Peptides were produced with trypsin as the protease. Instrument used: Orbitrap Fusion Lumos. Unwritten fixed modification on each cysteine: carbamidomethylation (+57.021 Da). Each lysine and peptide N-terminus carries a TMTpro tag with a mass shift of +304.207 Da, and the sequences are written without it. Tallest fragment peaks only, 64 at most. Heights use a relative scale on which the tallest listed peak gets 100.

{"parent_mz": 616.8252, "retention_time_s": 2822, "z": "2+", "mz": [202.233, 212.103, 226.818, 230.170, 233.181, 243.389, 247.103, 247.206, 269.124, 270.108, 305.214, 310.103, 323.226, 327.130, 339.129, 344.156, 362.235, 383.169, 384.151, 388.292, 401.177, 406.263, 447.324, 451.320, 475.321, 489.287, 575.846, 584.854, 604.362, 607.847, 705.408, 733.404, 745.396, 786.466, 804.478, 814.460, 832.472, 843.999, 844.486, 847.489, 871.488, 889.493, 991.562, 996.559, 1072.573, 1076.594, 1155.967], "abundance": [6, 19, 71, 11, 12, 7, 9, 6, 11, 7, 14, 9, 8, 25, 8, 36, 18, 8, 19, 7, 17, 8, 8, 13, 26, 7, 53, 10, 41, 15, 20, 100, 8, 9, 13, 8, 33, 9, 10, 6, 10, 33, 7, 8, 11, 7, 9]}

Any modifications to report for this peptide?
Negative.

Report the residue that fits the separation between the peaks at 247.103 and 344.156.
Observed 97.053, residue mass 97.053, matched to proline (P).

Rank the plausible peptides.
GIEEVGPNN (confident, 99%)

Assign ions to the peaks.
| m/z | ion |
|---|---|
| 212.103 | internal PN |
| 247.103 | y2 |
| 269.124 | internal GPN |
| 305.214 | cleaved tag |
| 327.130 | y3-17 |
| 344.156 | y3 |
| 362.235 | b1 |
| 383.169 | y4-18 |
| 384.151 | y4-17 |
| 401.177 | y4 |
| 447.324 | a2 |
| 475.321 | b2 |
| 604.362 | b3 |
| 705.408 | a4 |
| 733.404 | b4 |
| 804.478 | a5 |
| 814.460 | b5-18 |
| 832.472 | b5 |
| 871.488 | b6-18 |
| 889.493 | b6 |

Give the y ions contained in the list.
y2, y3 and y4.

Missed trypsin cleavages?
There are none.

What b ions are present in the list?
b1, b2, b3, b4, b5 and b6.